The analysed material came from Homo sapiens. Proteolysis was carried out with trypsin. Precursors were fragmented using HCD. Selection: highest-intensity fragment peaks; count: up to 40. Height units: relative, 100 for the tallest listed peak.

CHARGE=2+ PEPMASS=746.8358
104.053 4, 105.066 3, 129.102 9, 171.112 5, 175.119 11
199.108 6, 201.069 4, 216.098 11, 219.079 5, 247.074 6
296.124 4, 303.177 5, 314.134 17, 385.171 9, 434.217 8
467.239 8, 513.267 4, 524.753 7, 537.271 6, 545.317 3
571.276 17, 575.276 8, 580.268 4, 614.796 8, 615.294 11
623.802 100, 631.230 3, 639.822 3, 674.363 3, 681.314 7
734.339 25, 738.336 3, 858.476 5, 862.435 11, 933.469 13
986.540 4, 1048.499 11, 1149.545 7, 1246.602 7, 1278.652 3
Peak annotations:
ion	m/z
y1	175.119
y2	303.177
y3	434.217
y4	571.276
y5	734.339
y6	862.435
y7	933.469
y7 2+	467.239
y8	1048.499
y8 2+	524.753
y9	1149.545
y9 2+	575.276
y10	1246.602
y10 2+	623.802
y11 2+	681.314
b2	247.074
y10-H2O 2+	614.796
y10-NH3 2+	615.294
a2	219.079
internal PT-CO	171.112
internal PT	199.108
internal DPT-H2O	296.124
internal DPT	314.134
internal PTDA	385.171
internal PTDAK	513.267
imm. M	104.053
Leading candidate: MDPTDAKYHMQR 99%
PTMs: none
Formula: C62H97N19O20S2
Explained intensity: 83%
Bond coverage: 11 of 11
From protein: Hsp90 co-chaperone Cdc37 (CDC37, Q16543)
Location: 324-335
Protein's organism: Homo sapiens
Neutral mass: 1491.657 Da
Residues the ladder does not order: none